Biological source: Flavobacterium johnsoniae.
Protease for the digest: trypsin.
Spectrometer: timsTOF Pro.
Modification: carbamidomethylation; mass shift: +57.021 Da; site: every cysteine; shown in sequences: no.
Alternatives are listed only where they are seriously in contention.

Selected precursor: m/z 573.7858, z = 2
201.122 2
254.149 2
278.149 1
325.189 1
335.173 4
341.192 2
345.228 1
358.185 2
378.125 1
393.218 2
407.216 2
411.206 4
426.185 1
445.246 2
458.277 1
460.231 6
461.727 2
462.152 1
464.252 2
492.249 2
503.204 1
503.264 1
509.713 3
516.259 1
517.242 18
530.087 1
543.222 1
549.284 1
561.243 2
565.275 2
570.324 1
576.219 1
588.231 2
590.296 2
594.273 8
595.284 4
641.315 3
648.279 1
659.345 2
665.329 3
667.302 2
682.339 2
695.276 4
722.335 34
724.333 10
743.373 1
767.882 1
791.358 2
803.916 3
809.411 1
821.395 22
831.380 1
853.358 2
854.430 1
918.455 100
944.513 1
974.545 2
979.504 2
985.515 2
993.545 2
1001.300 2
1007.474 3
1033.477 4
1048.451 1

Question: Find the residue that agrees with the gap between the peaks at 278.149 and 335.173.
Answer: Taking the difference yields 57.024, in agreement with glycine (G), residue mass 57.021.

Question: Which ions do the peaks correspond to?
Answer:
  278.15 y(2) +MK
  335.17 y(3) +G
  594.27 y(5) +CV
  722.34 y(7) +GA
  821.40 y(8) +V
  411.21 y(8)++
  918.46 y(9) +P
  1033.48 y(10) +D
  517.24 y(10)++
  648.28 y(6)-NH3
  464.25 b(5)-H2O
  201.12 a(2)
  565.28 precursor-NH3++
  254.15 PVG internal

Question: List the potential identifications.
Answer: IDPVGACVGMK
Probability: 99%